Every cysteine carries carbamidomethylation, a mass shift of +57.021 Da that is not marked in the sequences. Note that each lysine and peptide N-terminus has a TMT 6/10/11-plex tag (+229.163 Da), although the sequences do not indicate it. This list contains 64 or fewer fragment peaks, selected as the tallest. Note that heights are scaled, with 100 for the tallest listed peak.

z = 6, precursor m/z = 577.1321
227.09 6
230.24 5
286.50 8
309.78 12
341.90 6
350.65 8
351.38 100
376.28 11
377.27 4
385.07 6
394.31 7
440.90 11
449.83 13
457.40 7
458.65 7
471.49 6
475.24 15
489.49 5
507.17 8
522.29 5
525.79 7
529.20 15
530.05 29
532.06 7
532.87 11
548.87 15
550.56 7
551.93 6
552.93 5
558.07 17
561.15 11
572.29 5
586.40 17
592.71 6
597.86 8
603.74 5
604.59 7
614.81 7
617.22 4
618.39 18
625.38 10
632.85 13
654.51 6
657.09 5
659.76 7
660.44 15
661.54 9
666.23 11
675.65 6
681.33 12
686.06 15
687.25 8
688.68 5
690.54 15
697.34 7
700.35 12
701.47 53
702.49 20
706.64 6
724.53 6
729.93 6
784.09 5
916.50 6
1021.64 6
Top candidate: NIDQSEFEGFSFVNS[+79.9663]EFLKPEVK (55%); alternatively NIDQSEFEGFS[+79.9663]FVNSEFLKPEVK (40%)
The fragments leave the site open.
Protein: Isoform Beta-II of Protein kinase C beta type (Prkcb, P68404-2)
Position in protein: 650-672
Protein's organism: Mus musculus
Explained peaks (top candidate):
351.38 y4^2
701.47 y4
530.05 y5^2
702.49 y4 iso1
586.40 y3-18 or y6^2
475.24 y2
700.35 b4
561.15 precursor-98^6
376.28 y1
1021.64 b16-98^2
916.50 b6
572.29 b3

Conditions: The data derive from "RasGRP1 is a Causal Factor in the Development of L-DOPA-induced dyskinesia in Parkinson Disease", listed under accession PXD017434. Taxon: Mus musculus. Sample conditions: material: striatum; treatment: L-DOPA; extract: phosphopeptide enrichment (Fe-NTA). The digestion used trypsin. Fragmentation by CID; spectra measured on Orbitrap Fusion. Fragment m/z values are accurate only to about 0.5.